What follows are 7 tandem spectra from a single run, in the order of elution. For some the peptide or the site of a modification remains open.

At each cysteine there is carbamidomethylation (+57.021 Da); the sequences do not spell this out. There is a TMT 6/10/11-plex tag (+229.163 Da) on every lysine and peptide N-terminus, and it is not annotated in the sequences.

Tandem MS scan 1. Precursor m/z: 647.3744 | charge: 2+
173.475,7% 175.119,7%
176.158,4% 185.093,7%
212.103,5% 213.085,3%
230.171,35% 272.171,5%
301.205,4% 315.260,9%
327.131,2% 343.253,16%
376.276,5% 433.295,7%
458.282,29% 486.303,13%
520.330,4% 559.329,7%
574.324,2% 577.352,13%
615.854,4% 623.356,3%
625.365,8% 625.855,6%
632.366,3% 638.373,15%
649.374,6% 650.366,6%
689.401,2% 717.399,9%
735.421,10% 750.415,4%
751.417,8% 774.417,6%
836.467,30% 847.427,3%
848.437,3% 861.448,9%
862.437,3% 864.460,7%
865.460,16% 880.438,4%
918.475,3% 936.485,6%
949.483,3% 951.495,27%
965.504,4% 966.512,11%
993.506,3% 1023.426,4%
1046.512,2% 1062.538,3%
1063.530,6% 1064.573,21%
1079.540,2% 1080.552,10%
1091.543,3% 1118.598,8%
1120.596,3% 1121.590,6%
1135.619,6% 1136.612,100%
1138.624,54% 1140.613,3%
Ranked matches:
* IDTSAGSGK: 95%
PTMs: only the fixed ones | Mass error: +0.1 ppm | Intensity explained: 37% | Taxon: Chlamydomonas reinhardtii | Order taken from the database: S4-A5
Assignments:
173.475,7% [?] 175.119,7% [?]
176.158,4% [?] 185.093,7% [?]
212.103,5% [?] 213.085,3% [?]
230.171,35% [intact tag] 272.171,5% [?]
301.205,4% [?] 315.260,9% [a1]
327.131,2% [?] 343.253,16% [b1]
376.276,5% [y1] 433.295,7% [y2]
458.282,29% [b2] 486.303,13% [?]
520.330,4% [y3] 559.329,7% [b3]
574.324,2% [?] 577.352,13% [y4]
615.854,4% [?] 623.356,3% [?]
625.365,8% [?] 625.855,6% [?]
632.366,3% [?] 638.373,15% [p-H2O 2+]
649.374,6% [?] 650.366,6% [?]
689.401,2% [a5] 717.399,9% [b5]
735.421,10% [y6] 750.415,4% [?]
751.417,8% [?] 774.417,6% [b6]
836.467,30% [y7] 847.427,3% [?]
848.437,3% [?] 861.448,9% [b7]
862.437,3% [?] 864.460,7% [?]
865.460,16% [?] 880.438,4% [?]
918.475,3% [b8] 936.485,6% [?]
949.483,3% [?] 951.495,27% [y8]
965.504,4% [?] 966.512,11% [?]
993.506,3% [?] 1023.426,4% [?]
1046.512,2% [?] 1062.538,3% [?]
1063.530,6% [?] 1064.573,21% [?]
1079.540,2% [?] 1080.552,10% [?]
1091.543,3% [?] 1118.598,8% [?]
1120.596,3% [?] 1121.590,6% [?]
1135.619,6% [?] 1136.612,100% [?]
1138.624,54% [?] 1140.613,3% [?]

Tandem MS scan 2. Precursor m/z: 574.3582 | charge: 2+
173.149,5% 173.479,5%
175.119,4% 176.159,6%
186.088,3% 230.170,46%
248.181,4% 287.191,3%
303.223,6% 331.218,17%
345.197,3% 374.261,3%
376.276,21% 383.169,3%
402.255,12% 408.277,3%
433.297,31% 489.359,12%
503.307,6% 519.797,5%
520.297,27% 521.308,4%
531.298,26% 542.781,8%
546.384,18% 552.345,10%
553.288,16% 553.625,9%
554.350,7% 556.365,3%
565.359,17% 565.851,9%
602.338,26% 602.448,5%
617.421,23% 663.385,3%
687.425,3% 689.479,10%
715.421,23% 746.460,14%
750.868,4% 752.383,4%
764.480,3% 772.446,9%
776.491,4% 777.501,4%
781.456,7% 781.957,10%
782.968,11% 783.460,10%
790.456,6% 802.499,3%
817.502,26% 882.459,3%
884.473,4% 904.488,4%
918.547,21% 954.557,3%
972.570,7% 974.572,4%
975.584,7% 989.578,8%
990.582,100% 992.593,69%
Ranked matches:
* TAEAIGK: 90%
PTMs: only the fixed ones | Mass error: +0.4 ppm | Intensity explained: 43% | Order taken from the database: none
Assignments:
173.149,5% [?] 173.479,5% [?]
175.119,4% [?] 176.159,6% [?]
186.088,3% [?] 230.170,46% [intact tag]
248.181,4% [?] 287.191,3% [?]
303.223,6% [a1] 331.218,17% [b1]
345.197,3% [?] 374.261,3% [a2]
376.276,21% [y1] 383.169,3% [?]
402.255,12% [b2] 408.277,3% [?]
433.297,31% [y2] 489.359,12% [?]
503.307,6% [a3] 519.797,5% [?]
520.297,27% [?] 521.308,4% [?]
531.298,26% [b3] 542.781,8% [?]
546.384,18% [y3] 552.345,10% [?]
553.288,16% [?] 553.625,9% [?]
554.350,7% [?] 556.365,3% [?]
565.359,17% [p-H2O 2+] 565.851,9% [p-NH3 2+]
602.338,26% [b4] 602.448,5% [?]
617.421,23% [y4] 663.385,3% [?]
687.425,3% [a5] 689.479,10% [?]
715.421,23% [b5] 746.460,14% [y5]
750.868,4% [?] 752.383,4% [?]
764.480,3% [?] 772.446,9% [b6]
776.491,4% [?] 777.501,4% [?]
781.456,7% [?] 781.957,10% [?]
782.968,11% [?] 783.460,10% [?]
790.456,6% [?] 802.499,3% [?]
817.502,26% [y6] 882.459,3% [?]
884.473,4% [?] 904.488,4% [?]
918.547,21% [?] 954.557,3% [?]
972.570,7% [?] 974.572,4% [?]
975.584,7% [?] 989.578,8% [?]
990.582,100% [?] 992.593,69% [?]

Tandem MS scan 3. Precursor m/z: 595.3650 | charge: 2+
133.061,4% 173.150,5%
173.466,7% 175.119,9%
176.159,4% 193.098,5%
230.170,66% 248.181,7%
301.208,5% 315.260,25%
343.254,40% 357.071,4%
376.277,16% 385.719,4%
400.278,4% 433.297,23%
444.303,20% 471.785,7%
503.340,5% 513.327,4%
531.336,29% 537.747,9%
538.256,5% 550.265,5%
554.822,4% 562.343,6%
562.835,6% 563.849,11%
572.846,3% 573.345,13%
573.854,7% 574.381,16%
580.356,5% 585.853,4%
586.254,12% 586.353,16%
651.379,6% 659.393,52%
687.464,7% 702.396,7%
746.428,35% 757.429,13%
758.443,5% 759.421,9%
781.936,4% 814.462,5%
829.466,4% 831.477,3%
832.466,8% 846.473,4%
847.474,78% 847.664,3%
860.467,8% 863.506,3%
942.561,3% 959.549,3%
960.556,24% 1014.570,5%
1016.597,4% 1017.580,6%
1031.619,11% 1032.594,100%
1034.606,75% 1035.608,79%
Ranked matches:
* ITSPEGK: 95%
PTMs: only the fixed ones | Mass error: +2.9 ppm | Intensity explained: 44% | Taxon: Chlamydomonas reinhardtii | Order taken from the database: none
Assignments:
133.061,4% [?] 173.150,5% [?]
173.466,7% [?] 175.119,9% [?]
176.159,4% [?] 193.098,5% [?]
230.170,66% [intact tag] 248.181,7% [?]
301.208,5% [?] 315.260,25% [a1]
343.254,40% [b1] 357.071,4% [?]
376.277,16% [y1] 385.719,4% [?]
400.278,4% [?] 433.297,23% [y2]
444.303,20% [b2] 471.785,7% [?]
503.340,5% [a3] 513.327,4% [b3-H2O]
531.336,29% [b3] 537.747,9% [?]
538.256,5% [?] 550.265,5% [?]
554.822,4% [?] 562.343,6% [y3]
562.835,6% [?] 563.849,11% [?]
572.846,3% [?] 573.345,13% [?]
573.854,7% [?] 574.381,16% [?]
580.356,5% [?] 585.853,4% [?]
586.254,12% [?] 586.353,16% [p-H2O 2+]
651.379,6% [?] 659.393,52% [y4]
687.464,7% [?] 702.396,7% [?]
746.428,35% [y5] 757.429,13% [b5]
758.443,5% [?] 759.421,9% [?]
781.936,4% [?] 814.462,5% [b6]
829.466,4% [y6-H2O] 831.477,3% [?]
832.466,8% [?] 846.473,4% [?]
847.474,78% [y6] 847.664,3% [?]
860.467,8% [?] 863.506,3% [?]
942.561,3% [?] 959.549,3% [?]
960.556,24% [?] 1014.570,5% [?]
1016.597,4% [?] 1017.580,6% [?]
1031.619,11% [?] 1032.594,100% [?]
1034.606,75% [?] 1035.608,79% [?]

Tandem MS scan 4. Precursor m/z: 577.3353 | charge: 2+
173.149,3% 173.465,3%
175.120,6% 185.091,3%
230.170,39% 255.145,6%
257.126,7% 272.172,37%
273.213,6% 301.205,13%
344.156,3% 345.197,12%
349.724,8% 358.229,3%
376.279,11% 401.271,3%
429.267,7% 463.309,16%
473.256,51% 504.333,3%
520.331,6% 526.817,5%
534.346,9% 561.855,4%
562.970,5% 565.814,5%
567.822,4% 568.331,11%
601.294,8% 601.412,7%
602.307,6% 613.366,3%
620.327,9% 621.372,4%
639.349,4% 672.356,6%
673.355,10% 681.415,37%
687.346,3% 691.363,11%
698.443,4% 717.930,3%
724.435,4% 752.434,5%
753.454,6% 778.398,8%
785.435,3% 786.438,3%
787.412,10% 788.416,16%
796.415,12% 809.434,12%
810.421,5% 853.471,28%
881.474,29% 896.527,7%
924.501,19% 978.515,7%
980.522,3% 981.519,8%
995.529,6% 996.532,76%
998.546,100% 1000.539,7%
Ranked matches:
* AGDFASK: 85%
PTMs: only the fixed ones | Mass error: +1.4 ppm | Intensity explained: 34% | Taxon: Chlamydomonas reinhardtii | Order taken from the database: none
Assignments:
173.149,3% [?] 173.465,3% [?]
175.120,6% [?] 185.091,3% [?]
230.170,39% [intact tag] 255.145,6% [?]
257.126,7% [?] 272.172,37% [?]
273.213,6% [a1] 301.205,13% [b1]
344.156,3% [?] 345.197,12% [?]
349.724,8% [?] 358.229,3% [b2]
376.279,11% [y1] 401.271,3% [?]
429.267,7% [?] 463.309,16% [y2]
473.256,51% [b3] 504.333,3% [?]
520.331,6% [?] 526.817,5% [?]
534.346,9% [y3] 561.855,4% [?]
562.970,5% [?] 565.814,5% [?]
567.822,4% [?] 568.331,11% [p-H2O 2+]
601.294,8% [?] 601.412,7% [?]
602.307,6% [?] 613.366,3% [?]
620.327,9% [b4] 621.372,4% [?]
639.349,4% [?] 672.356,6% [?]
673.355,10% [b5-H2O] 681.415,37% [y4]
687.346,3% [?] 691.363,11% [b5]
698.443,4% [?] 717.930,3% [?]
724.435,4% [?] 752.434,5% [?]
753.454,6% [?] 778.398,8% [b6]
785.435,3% [?] 786.438,3% [?]
787.412,10% [?] 788.416,16% [?]
796.415,12% [?] 809.434,12% [?]
810.421,5% [?] 853.471,28% [y6]
881.474,29% [?] 896.527,7% [?]
924.501,19% [?] 978.515,7% [?]
980.522,3% [?] 981.519,8% [?]
995.529,6% [?] 996.532,76% [?]
998.546,100% [?] 1000.539,7% [?]

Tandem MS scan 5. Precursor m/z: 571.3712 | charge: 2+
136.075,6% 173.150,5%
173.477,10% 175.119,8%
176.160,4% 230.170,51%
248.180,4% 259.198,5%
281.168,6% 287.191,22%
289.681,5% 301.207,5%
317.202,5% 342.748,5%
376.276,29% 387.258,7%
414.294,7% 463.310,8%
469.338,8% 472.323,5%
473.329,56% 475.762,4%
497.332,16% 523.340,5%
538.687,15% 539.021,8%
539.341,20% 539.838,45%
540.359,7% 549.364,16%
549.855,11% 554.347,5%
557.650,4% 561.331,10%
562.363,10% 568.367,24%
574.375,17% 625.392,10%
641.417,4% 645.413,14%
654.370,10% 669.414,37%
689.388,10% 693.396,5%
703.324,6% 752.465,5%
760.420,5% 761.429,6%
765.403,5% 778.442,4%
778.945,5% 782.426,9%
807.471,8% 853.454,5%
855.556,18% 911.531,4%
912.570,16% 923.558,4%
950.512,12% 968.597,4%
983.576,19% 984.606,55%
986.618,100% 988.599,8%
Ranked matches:
* GPLATPK: 70%
Assignments:
136.075,6% [?] 173.150,5% [?]
173.477,10% [?] 175.119,8% [?]
176.160,4% [?] 230.170,51% [intact tag]
248.180,4% [?] 259.198,5% [a1]
281.168,6% [?] 287.191,22% [b1]
289.681,5% [?] 301.207,5% [?]
317.202,5% [?] 342.748,5% [?]
376.276,29% [y1] 387.258,7% [?]
414.294,7% [?] 463.310,8% [?]
469.338,8% [a3] 472.323,5% [?]
473.329,56% [y2] 475.762,4% [?]
497.332,16% [b3] 523.340,5% [?]
538.687,15% [?] 539.021,8% [?]
539.341,20% [?] 539.838,45% [?]
540.359,7% [?] 549.364,16% [?]
549.855,11% [?] 554.347,5% [?]
557.650,4% [?] 561.331,10% [?]
562.363,10% [p-H2O 2+] 568.367,24% [b4]
574.375,17% [y3] 625.392,10% [?]
641.417,4% [a5] 645.413,14% [y4]
654.370,10% [?] 669.414,37% [b5]
689.388,10% [?] 693.396,5% [?]
703.324,6% [?] 752.465,5% [?]
760.420,5% [?] 761.429,6% [?]
765.403,5% [?] 778.442,4% [?]
778.945,5% [?] 782.426,9% [?]
807.471,8% [?] 853.454,5% [?]
855.556,18% [y6] 911.531,4% [?]
912.570,16% [?] 923.558,4% [?]
950.512,12% [?] 968.597,4% [?]
983.576,19% [?] 984.606,55% [?]
986.618,100% [?] 988.599,8% [?]

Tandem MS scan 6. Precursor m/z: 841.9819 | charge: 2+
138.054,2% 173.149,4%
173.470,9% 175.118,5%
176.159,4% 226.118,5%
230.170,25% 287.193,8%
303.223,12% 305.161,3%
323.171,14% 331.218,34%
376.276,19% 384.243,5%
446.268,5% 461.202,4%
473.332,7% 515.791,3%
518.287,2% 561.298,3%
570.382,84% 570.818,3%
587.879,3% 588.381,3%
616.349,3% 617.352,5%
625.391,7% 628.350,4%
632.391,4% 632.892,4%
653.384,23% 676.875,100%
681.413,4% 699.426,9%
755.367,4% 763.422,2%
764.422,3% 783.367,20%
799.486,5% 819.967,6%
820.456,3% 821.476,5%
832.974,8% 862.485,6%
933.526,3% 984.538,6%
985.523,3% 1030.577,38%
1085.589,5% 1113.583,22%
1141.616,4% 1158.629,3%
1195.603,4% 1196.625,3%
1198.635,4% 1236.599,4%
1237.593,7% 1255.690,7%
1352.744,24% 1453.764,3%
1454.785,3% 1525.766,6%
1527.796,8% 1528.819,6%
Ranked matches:
* TPPQPAYEPPK: 99%
PTMs: only the fixed ones | Mass error: +2.8 ppm | Intensity explained: 75% | Taxon: Chlamydomonas reinhardtii | Order taken from the database: none
Assignments:
138.054,2% [?] 173.149,4% [?]
173.470,9% [?] 175.118,5% [?]
176.159,4% [?] 226.118,5% [internal PQ]
230.170,25% [intact tag] 287.193,8% [?]
303.223,12% [a1] 305.161,3% [?]
323.171,14% [internal PPQ] 331.218,34% [b1]
376.276,19% [y1] 384.243,5% [?]
446.268,5% [?] 461.202,4% [internal PAYE]
473.332,7% [y2] 515.791,3% [y7 2+]
518.287,2% [?] 561.298,3% [?]
570.382,84% [y3] 570.818,3% [y8-H2O 2+]
587.879,3% [?] 588.381,3% [?]
616.349,3% [?] 617.352,5% [?]
625.391,7% [a4] 628.350,4% [y9 2+]
632.391,4% [?] 632.892,4% [?]
653.384,23% [b4] 676.875,100% [y10 2+]
681.413,4% [y4-H2O] 699.426,9% [y4]
755.367,4% [?] 763.422,2% [?]
764.422,3% [?] 783.367,20% [?]
799.486,5% [?] 819.967,6% [?]
820.456,3% [?] 821.476,5% [b6]
832.974,8% [p-H2O 2+] 862.485,6% [y5]
933.526,3% [y6] 984.538,6% [b7]
985.523,3% [?] 1030.577,38% [y7]
1085.589,5% [a8] 1113.583,22% [b8]
1141.616,4% [y8-NH3] 1158.629,3% [y8]
1195.603,4% [?] 1196.625,3% [?]
1198.635,4% [?] 1236.599,4% [?]
1237.593,7% [?] 1255.690,7% [y9]
1352.744,24% [y10] 1453.764,3% [?]
1454.785,3% [?] 1525.766,6% [?]
1527.796,8% [?] 1528.819,6% [?]

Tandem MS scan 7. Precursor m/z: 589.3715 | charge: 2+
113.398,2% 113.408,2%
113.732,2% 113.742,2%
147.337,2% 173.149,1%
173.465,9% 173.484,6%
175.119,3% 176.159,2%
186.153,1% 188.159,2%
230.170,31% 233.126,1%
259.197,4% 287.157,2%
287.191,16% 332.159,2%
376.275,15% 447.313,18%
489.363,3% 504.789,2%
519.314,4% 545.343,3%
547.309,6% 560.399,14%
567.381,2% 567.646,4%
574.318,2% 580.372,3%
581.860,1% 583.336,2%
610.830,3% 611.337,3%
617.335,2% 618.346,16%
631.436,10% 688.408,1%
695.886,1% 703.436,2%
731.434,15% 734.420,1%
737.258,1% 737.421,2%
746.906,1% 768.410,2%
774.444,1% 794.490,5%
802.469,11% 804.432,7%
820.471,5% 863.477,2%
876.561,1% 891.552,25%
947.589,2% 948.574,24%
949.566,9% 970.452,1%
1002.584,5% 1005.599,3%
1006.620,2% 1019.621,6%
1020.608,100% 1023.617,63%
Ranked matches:
* GPYALAK: 95%
PTMs: only the fixed ones | Mass error: +1.0 ppm | Intensity explained: 39% | Order taken from the database: P2-Y3
Assignments:
113.398,2% [?] 113.408,2% [?]
113.732,2% [?] 113.742,2% [?]
147.337,2% [?] 173.149,1% [?]
173.465,9% [?] 173.484,6% [?]
175.119,3% [?] 176.159,2% [?]
186.153,1% [?] 188.159,2% [?]
230.170,31% [intact tag] 233.126,1% [?]
259.197,4% [a1] 287.157,2% [?]
287.191,16% [b1] 332.159,2% [internal PYA]
376.275,15% [y1] 447.313,18% [y2]
489.363,3% [?] 504.789,2% [?]
519.314,4% [a3] 545.343,3% [?]
547.309,6% [b3] 560.399,14% [y3]
567.381,2% [?] 567.646,4% [?]
574.318,2% [?] 580.372,3% [p-H2O 2+]
581.860,1% [?] 583.336,2% [?]
610.830,3% [?] 611.337,3% [?]
617.335,2% [?] 618.346,16% [b4]
631.436,10% [y4] 688.408,1% [?]
695.886,1% [?] 703.436,2% [a5]
731.434,15% [b5] 734.420,1% [?]
737.258,1% [?] 737.421,2% [?]
746.906,1% [?] 768.410,2% [?]
774.444,1% [?] 794.490,5% [?]
802.469,11% [b6] 804.432,7% [?]
820.471,5% [?] 863.477,2% [?]
876.561,1% [?] 891.552,25% [y6]
947.589,2% [?] 948.574,24% [?]
949.566,9% [?] 970.452,1% [?]
1002.584,5% [?] 1005.599,3% [?]
1006.620,2% [?] 1019.621,6% [?]
1020.608,100% [?] 1023.617,63% [?]

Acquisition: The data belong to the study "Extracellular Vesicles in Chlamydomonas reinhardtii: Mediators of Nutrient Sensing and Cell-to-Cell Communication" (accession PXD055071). Source organism: Chlamydomonas reinhardtii. Cleavage enzyme: trypsin. These are HCD spectra acquired on Orbitrap Fusion.